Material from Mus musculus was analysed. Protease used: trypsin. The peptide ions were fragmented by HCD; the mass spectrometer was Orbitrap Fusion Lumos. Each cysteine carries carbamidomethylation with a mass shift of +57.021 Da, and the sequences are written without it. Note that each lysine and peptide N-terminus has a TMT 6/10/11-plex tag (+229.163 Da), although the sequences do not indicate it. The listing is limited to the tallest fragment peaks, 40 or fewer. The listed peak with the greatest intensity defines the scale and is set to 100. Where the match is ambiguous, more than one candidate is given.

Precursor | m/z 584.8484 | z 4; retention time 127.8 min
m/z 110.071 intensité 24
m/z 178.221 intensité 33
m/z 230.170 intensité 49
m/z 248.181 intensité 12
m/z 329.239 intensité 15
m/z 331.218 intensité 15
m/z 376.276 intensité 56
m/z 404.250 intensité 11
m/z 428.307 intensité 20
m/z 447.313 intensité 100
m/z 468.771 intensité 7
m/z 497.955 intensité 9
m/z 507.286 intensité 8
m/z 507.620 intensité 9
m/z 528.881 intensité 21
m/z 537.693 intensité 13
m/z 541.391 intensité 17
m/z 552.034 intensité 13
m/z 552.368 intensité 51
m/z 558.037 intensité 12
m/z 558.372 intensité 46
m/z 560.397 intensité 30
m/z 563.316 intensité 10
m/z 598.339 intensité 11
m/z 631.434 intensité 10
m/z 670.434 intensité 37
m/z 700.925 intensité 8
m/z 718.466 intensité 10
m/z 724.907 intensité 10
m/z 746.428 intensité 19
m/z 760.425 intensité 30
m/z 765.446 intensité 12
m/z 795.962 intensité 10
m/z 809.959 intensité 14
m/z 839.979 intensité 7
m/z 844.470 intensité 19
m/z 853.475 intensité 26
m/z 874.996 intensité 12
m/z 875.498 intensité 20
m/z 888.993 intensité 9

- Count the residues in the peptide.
  Its length is 18 residues.

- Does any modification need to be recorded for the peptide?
  The answer is no.

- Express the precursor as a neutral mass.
  Multiplying (m/z − 1.00728) by 4 gives a neutral mass of 2335.364 Da.

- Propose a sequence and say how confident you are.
  VVLEHEEVRAGAVSALAK
P(correct): 0.99

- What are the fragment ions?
  447.313 is y2; 376.276 is y1; 230.170 is whole tag; 670.434 is b4; 560.397 is y3; 760.425 is b12^2; 853.475 is b14^2; 110.071 is imm(H); 428.307 is b2; 844.470 is b14-18^2; 541.391 is b3; 329.239 is b1; 809.959 is b13^2; 765.446 is y13^2; 404.250 is b5^2; 631.434 is y4; 718.466 is y5; 724.907 is b11^2; 888.993 is b15^2; 507.620 is b12^3 M+1; 507.286 is b12^3; 700.925 is y12^2; 468.771 is b6^2